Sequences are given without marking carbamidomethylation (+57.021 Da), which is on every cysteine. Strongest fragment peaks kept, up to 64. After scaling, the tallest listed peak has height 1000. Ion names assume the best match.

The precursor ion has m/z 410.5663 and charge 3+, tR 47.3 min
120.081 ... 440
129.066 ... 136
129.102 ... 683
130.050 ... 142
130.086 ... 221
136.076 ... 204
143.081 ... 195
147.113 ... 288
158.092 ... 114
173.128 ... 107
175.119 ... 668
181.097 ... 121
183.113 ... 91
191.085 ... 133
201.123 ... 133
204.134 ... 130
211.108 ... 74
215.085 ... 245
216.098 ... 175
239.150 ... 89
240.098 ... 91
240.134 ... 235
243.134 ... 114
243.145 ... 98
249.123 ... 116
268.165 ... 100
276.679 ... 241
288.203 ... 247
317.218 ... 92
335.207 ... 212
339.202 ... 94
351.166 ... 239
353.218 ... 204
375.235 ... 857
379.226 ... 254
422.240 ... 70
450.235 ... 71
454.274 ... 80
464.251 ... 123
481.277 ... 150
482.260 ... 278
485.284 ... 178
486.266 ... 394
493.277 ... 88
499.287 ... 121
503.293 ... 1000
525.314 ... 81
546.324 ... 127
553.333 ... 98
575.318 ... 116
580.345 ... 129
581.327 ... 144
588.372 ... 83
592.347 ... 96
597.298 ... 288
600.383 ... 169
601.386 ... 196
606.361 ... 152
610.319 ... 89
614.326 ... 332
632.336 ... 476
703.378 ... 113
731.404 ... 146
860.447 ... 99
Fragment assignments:
y1+	175.119
y3+	375.235
y4+	503.293
y5+	632.336
y6+	731.404
y7+	860.447
b4+	499.287
y1-NH3+	158.092
y4-H2O+	485.284
y4-NH3+	486.266
y4-H2O++	243.145
y5-H2O+	614.326
b2-H2O+	239.150
b2-NH3+	240.134
b2-H2O++	120.081
b3-NH3+	353.218
b4-H2O+	481.277
b4-NH3+	482.260
b5-H2O+	580.345
b5-NH3+	581.327
internal LS-CO	173.128
internal LS-H2O	183.113
internal LS	201.123
internal LQ(deam)	243.134
Top hit: KQLQ(deam)VEQLSR, probability 40%; KQLQ(deam)VELQSR, probability 35%
The peaks leave doubt about the order of one residue pair.
Observed mass: 1228.677 Da

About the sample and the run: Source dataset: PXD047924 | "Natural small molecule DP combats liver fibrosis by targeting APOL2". The material is from Homo sapiens. Recorded for this sample: strain: LX-2; material: hepatic stellate cells (live-cell labeling); comparison: 20 µM DP-PT probe versus 20 µM DP-PT probe plus 100 µM DP. Proteolysis: trypsin. Instrument: Q Exactive (fragmentation by HCD).